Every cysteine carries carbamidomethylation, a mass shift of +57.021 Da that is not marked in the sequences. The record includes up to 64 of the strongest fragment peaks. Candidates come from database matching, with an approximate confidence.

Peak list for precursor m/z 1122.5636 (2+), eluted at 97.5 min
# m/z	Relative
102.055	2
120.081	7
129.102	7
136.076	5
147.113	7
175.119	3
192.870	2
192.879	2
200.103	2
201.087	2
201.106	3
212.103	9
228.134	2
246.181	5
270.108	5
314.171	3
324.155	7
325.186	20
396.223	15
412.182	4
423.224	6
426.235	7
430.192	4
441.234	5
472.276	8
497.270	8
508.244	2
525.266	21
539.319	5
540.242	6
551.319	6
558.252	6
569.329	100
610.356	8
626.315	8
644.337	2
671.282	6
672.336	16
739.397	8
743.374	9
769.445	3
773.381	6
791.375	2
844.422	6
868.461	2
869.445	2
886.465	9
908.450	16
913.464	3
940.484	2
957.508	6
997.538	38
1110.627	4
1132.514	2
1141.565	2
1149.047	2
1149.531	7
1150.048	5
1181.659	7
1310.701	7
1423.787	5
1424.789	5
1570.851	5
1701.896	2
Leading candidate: [Acetyl]-TEAAGAMFLEAIPMSIPPEVK
ID confidence: 0.99
Other contenders: none found
Error: -4.1 ppm; From protein: Alpha-1-antitrypsin (SERPINA1, P01009); Species: Homo sapiens
Assignments: y1 147.113; y2 246.181; y4 472.276; y5 569.329; y7 769.445; y9 997.538; y10 1110.627; y11 1181.659; y12 1310.701; y13 1423.787; y14 1570.851; y15 1701.896; y1-18 129.102; y5-18 551.319; internal AAG 200.103; internal EA 201.087; internal LEA 314.171; internal PPE 324.155; internal PPEV 423.224; Imm-E 102.055; Imm-F 120.081; y13 isotope 1424.789

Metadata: Species of origin: Homo sapiens. Fragmentation: HCD.